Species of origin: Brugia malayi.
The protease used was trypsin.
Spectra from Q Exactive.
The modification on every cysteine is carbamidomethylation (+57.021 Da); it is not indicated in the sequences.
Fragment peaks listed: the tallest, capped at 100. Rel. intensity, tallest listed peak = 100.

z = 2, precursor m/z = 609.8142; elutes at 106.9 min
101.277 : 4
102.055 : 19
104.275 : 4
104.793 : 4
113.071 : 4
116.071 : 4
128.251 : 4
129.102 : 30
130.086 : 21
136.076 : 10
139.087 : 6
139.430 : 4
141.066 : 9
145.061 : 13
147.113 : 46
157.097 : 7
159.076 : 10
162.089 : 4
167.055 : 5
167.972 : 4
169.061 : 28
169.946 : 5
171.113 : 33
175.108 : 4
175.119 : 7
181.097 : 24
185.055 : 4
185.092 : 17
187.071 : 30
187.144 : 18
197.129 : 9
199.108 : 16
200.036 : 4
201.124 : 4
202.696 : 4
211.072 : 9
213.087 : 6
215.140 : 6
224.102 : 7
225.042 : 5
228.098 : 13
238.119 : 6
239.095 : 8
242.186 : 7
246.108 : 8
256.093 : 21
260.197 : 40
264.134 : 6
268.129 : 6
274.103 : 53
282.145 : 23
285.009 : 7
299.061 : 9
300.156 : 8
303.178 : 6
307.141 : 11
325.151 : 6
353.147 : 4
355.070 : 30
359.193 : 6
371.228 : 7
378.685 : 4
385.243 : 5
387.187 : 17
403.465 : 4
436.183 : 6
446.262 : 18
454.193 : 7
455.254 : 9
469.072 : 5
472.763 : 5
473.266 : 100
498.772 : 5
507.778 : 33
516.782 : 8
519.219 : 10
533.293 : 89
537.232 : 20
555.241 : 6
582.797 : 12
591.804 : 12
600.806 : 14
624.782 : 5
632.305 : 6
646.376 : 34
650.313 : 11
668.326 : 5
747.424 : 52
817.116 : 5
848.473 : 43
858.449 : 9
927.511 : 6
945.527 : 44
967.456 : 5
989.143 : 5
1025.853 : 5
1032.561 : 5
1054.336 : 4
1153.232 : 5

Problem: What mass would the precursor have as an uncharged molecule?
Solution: Take the m/z, subtract 1.00728, multiply what remains by 2, and you get 1217.614 Da.

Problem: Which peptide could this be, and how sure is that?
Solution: EGSPTTISGEIK, 99%

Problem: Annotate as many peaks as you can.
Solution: 102.055 -> a(1) | 129.102 -> y(1)-18 | 130.086 -> y(1)-17 | 145.061 -> int(GS) | 147.113 -> y(1) | 157.097 -> int(SP-28) | 159.076 -> a(2) | 169.061 -> b(2)-18 | 171.113 -> int(PT-28) | 181.097 -> int(PT-18) | 185.092 -> int(SP) | 187.071 -> b(2) | 187.144 -> int(TI-28) | 197.129 -> int(TI-18) | 199.108 -> int(PT) | 201.124 -> int(IS) | 215.140 -> int(TI) | 242.186 -> y(2)-18 | 246.108 -> a(3) | 256.093 -> b(3)-18 | 260.197 -> y(2) | 274.103 -> b(3) | 282.145 -> int(PTT-18) | 300.156 -> int(PTT) | 353.147 -> b(4)-18 | 359.193 -> int(TISG) | 371.228 -> y(3)-18 | 387.187 -> int(SPTT) | 446.262 -> y(4) | 454.193 -> b(5)-18 | 473.266 -> y(9)^2 | 507.778 -> y(10)-18^2 | 516.782 -> y(10)^2 | 533.293 -> y(5) | 555.241 -> b(6)-18 | 600.806 -> precursor-18^2 | 646.376 -> y(6) | 668.326 -> b(7)-18 | 747.424 -> y(7) | 848.473 -> y(8) | 927.511 -> y(9)-18 | 945.527 -> y(9) | 1032.561 -> y(10)

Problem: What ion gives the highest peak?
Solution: m/z 473.266 corresponds to y(9)^2, i.e. the last 9 residues (PTTISGEIK), charge 2+.

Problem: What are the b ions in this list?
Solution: b2 and b3.

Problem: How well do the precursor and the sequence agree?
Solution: Theory gives m/z 609.8142; the error is then -0.1 ppm.

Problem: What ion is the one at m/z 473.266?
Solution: The m/z 473.266 peak is y(9)^2, meaning the last 9 residues (PTTISGEIK), charge 2+.